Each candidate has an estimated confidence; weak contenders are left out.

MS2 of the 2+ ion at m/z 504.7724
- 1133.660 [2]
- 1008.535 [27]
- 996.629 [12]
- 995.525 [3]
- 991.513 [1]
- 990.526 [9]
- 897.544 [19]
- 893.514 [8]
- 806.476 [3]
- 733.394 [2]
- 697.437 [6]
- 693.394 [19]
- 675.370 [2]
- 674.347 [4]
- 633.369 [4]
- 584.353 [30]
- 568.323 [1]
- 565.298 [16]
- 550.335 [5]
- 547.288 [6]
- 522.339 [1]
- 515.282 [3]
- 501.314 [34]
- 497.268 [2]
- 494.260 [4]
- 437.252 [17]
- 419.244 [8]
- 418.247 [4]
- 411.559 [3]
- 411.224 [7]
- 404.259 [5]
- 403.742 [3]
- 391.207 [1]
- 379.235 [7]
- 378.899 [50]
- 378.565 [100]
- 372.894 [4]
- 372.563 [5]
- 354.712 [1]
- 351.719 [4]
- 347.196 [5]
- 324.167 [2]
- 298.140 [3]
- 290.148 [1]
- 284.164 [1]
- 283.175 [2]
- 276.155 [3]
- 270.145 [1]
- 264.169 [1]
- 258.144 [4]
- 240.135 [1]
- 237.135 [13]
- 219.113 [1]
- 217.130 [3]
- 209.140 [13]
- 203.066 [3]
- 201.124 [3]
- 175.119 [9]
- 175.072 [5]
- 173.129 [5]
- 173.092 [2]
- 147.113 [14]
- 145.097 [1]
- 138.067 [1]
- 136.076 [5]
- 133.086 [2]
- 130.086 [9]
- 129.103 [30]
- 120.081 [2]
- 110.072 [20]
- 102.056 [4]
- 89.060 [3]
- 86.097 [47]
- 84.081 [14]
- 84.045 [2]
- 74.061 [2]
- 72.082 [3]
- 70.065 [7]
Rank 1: DSIKAFAEK - very high, 99%
Mods: none; Chemical formula: C45H73N11O15; Mass error: +1.5 ppm; Matched intensity: 35%; Cleavages seen: 8 of 8; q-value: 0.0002; Protein: Kinetochore protein Spc25 (SPC25, Q9HBM1); Position in protein: 38-46; Organism: Homo sapiens; Order not fixed by the main ion series: none
Assigned peaks: 84.045 imm(E-H2O), 84.081 imm(K-NH3), 86.097 imm(L/I), 102.056 imm(E), 120.081 imm(F), 129.103 y1-H2O, 130.086 y1-NH3, 147.113 y1, 175.072 a2, 203.066 b2, 258.144 b5²⁺, 276.155 y2, 290.148 int AFA, 298.140 b3-H2O, 347.196 y3, 403.742 y7²⁺, 418.247 int KAFA, 494.260 y4, 497.268 b5-H2O, 515.282 b5, 547.288 y5-H2O, 565.298 y5, 693.394 y6, 733.394 b7, 806.476 y7, 893.514 y8, 1008.535 precursor

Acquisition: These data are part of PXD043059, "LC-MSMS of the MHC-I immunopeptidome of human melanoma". This one is from Homo sapiens. Tissue or cell lysis in CHAPS buffer, MHC I immunoprecipitation with W6/32 antibody beads, acid elution, C18 stage-tip peptide isolation; nanoLC-MS/MS on Orbitrap (Q Exactive HF / HF-X), positive mode, data-dependent acquisition. Sample details: extract: MHC class I immunoprecipitated peptides. Digestion: none; peptides measured without protease treatment.